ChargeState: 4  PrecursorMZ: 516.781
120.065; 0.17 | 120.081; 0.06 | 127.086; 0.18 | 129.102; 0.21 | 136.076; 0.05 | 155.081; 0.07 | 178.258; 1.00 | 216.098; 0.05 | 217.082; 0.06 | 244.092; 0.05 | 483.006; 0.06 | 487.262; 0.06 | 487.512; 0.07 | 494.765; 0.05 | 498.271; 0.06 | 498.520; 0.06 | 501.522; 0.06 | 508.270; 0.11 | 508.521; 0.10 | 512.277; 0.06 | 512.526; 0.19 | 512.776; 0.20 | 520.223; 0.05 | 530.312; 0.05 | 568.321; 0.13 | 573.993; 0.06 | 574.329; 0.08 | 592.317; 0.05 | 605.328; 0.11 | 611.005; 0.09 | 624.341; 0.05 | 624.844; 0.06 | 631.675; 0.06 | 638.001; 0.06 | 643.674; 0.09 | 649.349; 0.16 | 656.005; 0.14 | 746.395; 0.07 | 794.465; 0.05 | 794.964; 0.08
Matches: {"GPNNHLLKNMKKIVDQNT": 0.99}
Chemical formula: C88H150N28O27S; Calculated mass: 2063.0946 Da; Backbone bonds with an ion: 9 of 17; Organism: Homo sapiens; Precursor neutral mass: 2063.095 Da; Order taken from the database: G1-P2, N3-H5, K8-N9, M10-K11, K12-V14
Fragment assignments:
120.065; 0.17 "y1+" | 120.081; 0.06 "n/a" | 127.086; 0.18 "a2+" | 129.102; 0.21 "n/a" | 136.076; 0.05 "n/a" | 155.081; 0.07 "b2+" | 178.258; 1.00 "n/a" | 216.098; 0.05 "y2-H2O+" | 217.082; 0.06 "y2-NH3+" | 244.092; 0.05 "n/a" | 483.006; 0.06 "n/a" | 487.262; 0.06 "n/a" | 487.512; 0.07 "n/a" | 494.765; 0.05 "b9++" | 498.271; 0.06 "n/a" | 498.520; 0.06 "n/a" | 501.522; 0.06 "n/a" | 508.270; 0.11 "n/a" | 508.521; 0.10 "n/a" | 512.277; 0.06 "p-H2O++++" | 512.526; 0.19 "p-NH3++++" | 512.776; 0.20 "p-NH3++++ 13C" | 520.223; 0.05 "b5+" | 530.312; 0.05 "n/a" | 568.321; 0.13 "b15+++" | 573.993; 0.06 "n/a" | 574.329; 0.08 "n/a" | 592.317; 0.05 "n/a" | 605.328; 0.11 "n/a" | 611.005; 0.09 "b16+++" | 624.341; 0.05 "b11++" | 624.844; 0.06 "b11++ 13C" | 631.675; 0.06 "n/a" | 638.001; 0.06 "n/a" | 643.674; 0.09 "n/a" | 649.349; 0.16 "n/a" | 656.005; 0.14 "n/a" | 746.395; 0.07 "b7+" | 794.465; 0.05 "b14++" | 794.964; 0.08 "b14++ 13C"

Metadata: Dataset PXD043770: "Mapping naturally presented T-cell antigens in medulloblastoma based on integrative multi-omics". Sample source (organism): Homo sapiens. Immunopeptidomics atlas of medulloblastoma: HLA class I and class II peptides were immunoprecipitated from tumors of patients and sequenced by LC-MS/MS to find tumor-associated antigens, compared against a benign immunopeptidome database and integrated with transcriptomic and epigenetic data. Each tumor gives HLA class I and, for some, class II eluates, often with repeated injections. Experimental condition: material: brain tumor tissue; clinical group: medulloblastoma; extract: HLA class II immunoprecipitation (Tü39 and L243). The analysis was done without digesting the sample with a protease. Instrument = Orbitrap Fusion Lumos; fragmentation = HCD.